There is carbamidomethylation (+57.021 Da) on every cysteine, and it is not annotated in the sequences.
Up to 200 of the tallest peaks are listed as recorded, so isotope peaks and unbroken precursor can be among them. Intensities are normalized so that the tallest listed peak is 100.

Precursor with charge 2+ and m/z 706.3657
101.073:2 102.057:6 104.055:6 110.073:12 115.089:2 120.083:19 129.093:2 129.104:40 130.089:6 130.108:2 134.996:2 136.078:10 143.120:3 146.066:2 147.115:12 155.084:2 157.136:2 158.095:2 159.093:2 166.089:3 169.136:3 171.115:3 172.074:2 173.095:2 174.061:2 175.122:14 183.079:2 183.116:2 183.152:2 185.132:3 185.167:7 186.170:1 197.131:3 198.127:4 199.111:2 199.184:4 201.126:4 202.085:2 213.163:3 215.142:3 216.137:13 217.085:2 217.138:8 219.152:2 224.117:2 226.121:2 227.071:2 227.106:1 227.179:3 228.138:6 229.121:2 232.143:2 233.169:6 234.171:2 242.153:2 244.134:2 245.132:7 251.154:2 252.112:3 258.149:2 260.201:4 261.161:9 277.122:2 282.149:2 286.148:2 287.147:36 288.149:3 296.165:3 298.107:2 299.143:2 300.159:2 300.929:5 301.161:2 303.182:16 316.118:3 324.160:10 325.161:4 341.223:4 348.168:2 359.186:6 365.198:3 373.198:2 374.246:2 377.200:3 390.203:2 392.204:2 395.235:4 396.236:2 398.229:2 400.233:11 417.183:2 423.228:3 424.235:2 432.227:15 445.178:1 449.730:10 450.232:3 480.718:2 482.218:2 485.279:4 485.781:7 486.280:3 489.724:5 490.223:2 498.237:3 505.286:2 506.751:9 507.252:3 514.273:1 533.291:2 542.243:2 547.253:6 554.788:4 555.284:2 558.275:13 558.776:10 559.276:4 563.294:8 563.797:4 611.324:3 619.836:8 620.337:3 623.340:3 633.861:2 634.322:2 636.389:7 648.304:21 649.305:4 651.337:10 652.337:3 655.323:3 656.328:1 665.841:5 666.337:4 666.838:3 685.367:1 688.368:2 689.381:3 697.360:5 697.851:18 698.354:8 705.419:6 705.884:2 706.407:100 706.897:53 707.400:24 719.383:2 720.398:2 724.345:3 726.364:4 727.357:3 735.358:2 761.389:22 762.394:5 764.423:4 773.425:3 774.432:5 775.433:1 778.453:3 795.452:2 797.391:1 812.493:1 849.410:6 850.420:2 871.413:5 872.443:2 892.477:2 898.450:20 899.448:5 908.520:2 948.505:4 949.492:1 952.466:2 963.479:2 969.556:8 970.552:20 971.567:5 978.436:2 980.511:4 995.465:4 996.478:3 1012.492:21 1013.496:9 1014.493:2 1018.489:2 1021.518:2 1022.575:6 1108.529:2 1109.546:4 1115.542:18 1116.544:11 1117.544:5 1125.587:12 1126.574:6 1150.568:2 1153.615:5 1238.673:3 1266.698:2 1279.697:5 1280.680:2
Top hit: (+42.01)-MILNHLTDEQR - very high, 99%
Mods: acetylation on the N-terminus
Error: +17.2 ppm
Matched intensity: 36%
Protein match: Probable DNA-directed RNA polymerase subunit delta (rpoE, A0A1D2LST6)
Residues: 1-11
Taxon: Brochothrix thermosphacta
Observed mass: 1410.717 Da
Order not fixed by the main ion series: none
Labelled peaks: 175.12 [y1] | 303.18 [y2] | 432.23 [y3] | 547.25 [y4] | 648.30 [y5] | 761.39 [y6] | 898.45 [y7] | 449.73 [y7++] | 1012.49 [y8] | 506.75 [y8++] | 1125.59 [y9] | 563.29 [y9++] | 1238.67 [y10] | 619.84 [y10++] | 174.06 [b1] | 287.15 [b2] | 400.23 [b3] | 514.27 [b4] | 651.34 [b5] | 764.42 [b6] | 1109.55 [b9] | 158.10 [y1-NH3] | 995.47 [y8-NH3] | 498.24 [y8-NH3++] | 611.32 [y10-NH3++] | 963.48 [b8-NH3] | 146.07 [a1] | 486.28 [a4] | 623.34 [a5] | 697.36 [p-H2O++] | 697.85 [p-NH3++] | 197.13 [internal LT-H2O] | 199.18 [internal IL-CO] | 215.14 [internal LT] | 217.09 [internal TD] | 224.12 [internal NH-CO] | 227.18 [internal IL] | 228.14 [internal LN] | 251.15 [internal HL] | 252.11 [internal NH] | 341.22 [internal ILN] | 365.20 [internal LNH] | 101.07 [Q immonium] | 102.06 [E immonium] | 104.06 [M immonium] | 110.07 [H immonium] | 288.15 [b2 13C] | 450.23 [y7++ 13C] | 507.25 [y8++ 13C] | 563.80 [y9++ 13C] | 620.34 [y10++ 13C] | 649.31 [y5 13C] | 652.34 [b5 13C] | 698.35 [p-NH3++ 13C] | 762.39 [y6 13C] | 899.45 [y7 13C] | 1013.50 [y8 13C] | 1014.49 [y8 13C2]

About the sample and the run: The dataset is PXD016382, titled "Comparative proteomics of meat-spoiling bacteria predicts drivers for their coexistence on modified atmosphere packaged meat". Sample conditions: material: bacterial cells; medium: meat simulation medium; time: exponential growth phase. Protein digestion was performed with trypsin. MS instrument: Q Exactive HF-X | fragmentation: HCD.